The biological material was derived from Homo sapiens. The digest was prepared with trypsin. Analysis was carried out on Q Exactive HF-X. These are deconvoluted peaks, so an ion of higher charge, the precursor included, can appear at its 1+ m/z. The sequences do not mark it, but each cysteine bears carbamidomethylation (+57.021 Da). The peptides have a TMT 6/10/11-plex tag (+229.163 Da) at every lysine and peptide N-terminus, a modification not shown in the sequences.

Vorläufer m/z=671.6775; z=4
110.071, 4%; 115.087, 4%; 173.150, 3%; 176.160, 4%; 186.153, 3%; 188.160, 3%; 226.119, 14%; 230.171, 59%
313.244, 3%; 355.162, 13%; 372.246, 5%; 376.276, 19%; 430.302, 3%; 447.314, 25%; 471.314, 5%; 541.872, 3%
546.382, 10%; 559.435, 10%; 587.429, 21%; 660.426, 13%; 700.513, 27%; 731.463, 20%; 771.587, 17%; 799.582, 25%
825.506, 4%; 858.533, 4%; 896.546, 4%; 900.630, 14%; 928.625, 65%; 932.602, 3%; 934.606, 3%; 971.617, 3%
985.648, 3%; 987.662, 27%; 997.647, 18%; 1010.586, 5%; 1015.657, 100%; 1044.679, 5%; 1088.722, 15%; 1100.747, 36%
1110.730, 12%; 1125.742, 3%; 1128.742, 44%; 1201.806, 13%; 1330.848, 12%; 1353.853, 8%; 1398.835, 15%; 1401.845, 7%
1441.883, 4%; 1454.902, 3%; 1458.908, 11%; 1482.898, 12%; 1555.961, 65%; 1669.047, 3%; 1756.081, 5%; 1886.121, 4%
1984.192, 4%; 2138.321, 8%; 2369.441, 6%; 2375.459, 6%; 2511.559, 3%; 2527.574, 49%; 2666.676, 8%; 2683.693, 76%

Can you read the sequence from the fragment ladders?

Neutral precursor mass: 2682.681 Da, from m/z 671.6775 at charge 4+.

y ladder, starting at 19.018 for water plus a proton, read from the C-terminus:
y1 376.276: +357.258 = K(+229.16)
y2 447.314: +71.038 = A
y3 546.382: +99.068 = V
y4 660.426: +114.044 = N
y5 731.463: +71.037 = A
y6 1088.722: +357.259 = K(+229.16)
y7 1201.806: +113.084 = L/I
y8 1330.848: +129.042 = E
y9 1458.908: +128.060 = Q
y10 1555.961: +97.053 = P
y11 1669.047: +113.086 = L/I
y12 1756.081: +87.034 = S
y14 1984.192: +228.111 = a gap, perhaps D + L/I, or E + V, or M + P
Delta mass, final y ion to intact peptide (MH+): 699.50 = a gap, perhaps K(+229.16) + L/I, after taking off the terminal +229.16

In the b series, reading runs from the N-terminus and begins at a proton (1.007):
b1 587.429: +586.422 = K(+229.16) with the terminal +229.16
b2 700.513: +113.084 = L/I
b3 799.582: +99.069 = V
b4 928.625: +129.043 = E
b5 1015.657: +87.032 = S
b6 1128.742: +113.085 = L/I
b8 1353.853: +225.111 = a gap, perhaps P + Q
b9 1482.898: +129.045 = E
b? 2138.321: +655.423 = an open gap
What is left from the last b ion to MH+ less water: 527.36 = an open gap

Peptide matched to the spectrum: KLVESLPQEIKANVAK, computed mass 2682.682 Da. Telling L from I takes more than these masses.

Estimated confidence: 99%
Fragment assignments: 376.28 [y(1) +K], 447.31 [y(2) +A], 546.38 [y(3) +V], 660.43 [y(4) +N], 731.46 [y(5) +A], 1088.72 [y(6) +K], 1201.81 [y(7) +I], 1330.85 [y(8) +E], 1458.91 [y(9) +Q], 1555.96 [y(10) +P], 1669.05 [y(11) +L], 1756.08 [y(12) +S], 1984.19 [y(14) +VE], 587.43 [b(1) +K], 700.51 [b(2) +L], 799.58 [b(3) +V], 928.63 [b(4) +E], 1015.66 [b(5) +S], 1128.74 [b(6) +L], 1353.85 [b(8) +PQ], 1482.90 [b(9) +E], 2138.32 [b(13)], 1441.88 [y(9)-NH3], 997.65 [b(5)-H2O], 1110.73 [b(6)-H2O], 559.44 [a(1)], 771.59 [a(3)], 900.63 [a(4)], 987.66 [a(5)], 1100.75 [a(6)], 1454.90 [a(9)], 2683.69 [parent], 226.12 [int(PQ)], 355.16 [int(PQE)], 825.51 [int(PQEIK)], 896.55 [int(PQEIKA)], 230.17 [whole tag]